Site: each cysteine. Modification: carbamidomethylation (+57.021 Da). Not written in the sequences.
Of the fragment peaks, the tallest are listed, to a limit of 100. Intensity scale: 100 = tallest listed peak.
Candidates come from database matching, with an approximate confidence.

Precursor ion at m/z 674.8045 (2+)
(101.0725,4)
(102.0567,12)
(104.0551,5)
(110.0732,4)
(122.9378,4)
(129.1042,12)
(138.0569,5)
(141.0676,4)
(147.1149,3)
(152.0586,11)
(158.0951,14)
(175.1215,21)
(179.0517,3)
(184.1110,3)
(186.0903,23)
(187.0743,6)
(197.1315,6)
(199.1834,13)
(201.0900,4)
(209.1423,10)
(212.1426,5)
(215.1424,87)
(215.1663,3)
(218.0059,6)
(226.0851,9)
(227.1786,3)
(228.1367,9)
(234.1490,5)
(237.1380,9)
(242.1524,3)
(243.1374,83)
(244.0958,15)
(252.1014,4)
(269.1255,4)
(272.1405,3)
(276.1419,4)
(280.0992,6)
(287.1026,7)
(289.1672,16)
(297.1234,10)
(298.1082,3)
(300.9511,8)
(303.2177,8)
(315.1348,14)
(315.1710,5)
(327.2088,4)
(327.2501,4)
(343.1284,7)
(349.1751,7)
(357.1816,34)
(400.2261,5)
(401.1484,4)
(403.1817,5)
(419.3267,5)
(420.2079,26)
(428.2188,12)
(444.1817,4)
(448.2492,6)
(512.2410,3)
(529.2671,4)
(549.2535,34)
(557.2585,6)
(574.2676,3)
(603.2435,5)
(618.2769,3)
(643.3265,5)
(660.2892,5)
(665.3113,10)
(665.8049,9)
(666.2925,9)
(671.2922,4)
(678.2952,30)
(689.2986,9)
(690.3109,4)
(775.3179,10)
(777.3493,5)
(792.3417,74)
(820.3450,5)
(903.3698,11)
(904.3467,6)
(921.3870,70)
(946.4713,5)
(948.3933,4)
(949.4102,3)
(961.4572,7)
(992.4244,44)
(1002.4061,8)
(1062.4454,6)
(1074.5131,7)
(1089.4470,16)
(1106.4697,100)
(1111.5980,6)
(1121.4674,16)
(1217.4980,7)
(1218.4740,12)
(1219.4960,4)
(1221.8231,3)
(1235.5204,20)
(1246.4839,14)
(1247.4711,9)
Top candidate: IENAENEEMNR (99%)
Calculated mass: 1347.5725 Da | Intensity explained: 67% | Cleavages seen: 10 of 10 | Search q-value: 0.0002 | From protein: Glutamine--fructose-6-phosphate aminotransferase [isomerizing] (glmS, A0A5F0MH84) | Location: 222-232 | Species: Carnobacterium divergens | Residues whose order the peaks leave open: none
Identified fragments: 1106.4697 -> y9, 215.1424 -> a2, 243.1374 -> b2, 792.3417 -> y6, 921.3870 -> y7, 992.4244 -> y8, 357.1816 -> b3, 549.2535 -> y4, 678.2952 -> y5, 420.2079 -> y3, 186.0903 -> internal-NA, 175.1215 -> y1, 1235.5204 -> y10, 289.1672 -> y2, 1089.4470 -> y9-NH3, 244.0958 -> internal-EN, 315.1348 -> internal-ENA, 158.0951 -> y1-NH3, 428.2188 -> b4, 102.0567 -> E immonium, 903.3698 -> y7-H2O, 297.1234 -> internal-ENA-H2O, 775.3179 -> y6-NH3, 666.2925 -> precursor-NH3²⁺, 226.0851 -> internal-EN-H2O, 1217.4980 -> y10-H2O, 104.0551 -> M immonium, 660.2892 -> y5-H2O, 403.1817 -> y3-NH3, 400.2261 -> a4, 444.1817 -> internal-ENAE, 201.0900 -> internal-AE, 272.1405 -> y2-NH3

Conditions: Conditions of this sample: material: bacterial cells; medium: meat simulation medium; time: exponential growth phase. Peptides were produced with trypsin as the protease. The mass spectrometer used was Q Exactive HF-X, with HCD as the fragmentation method.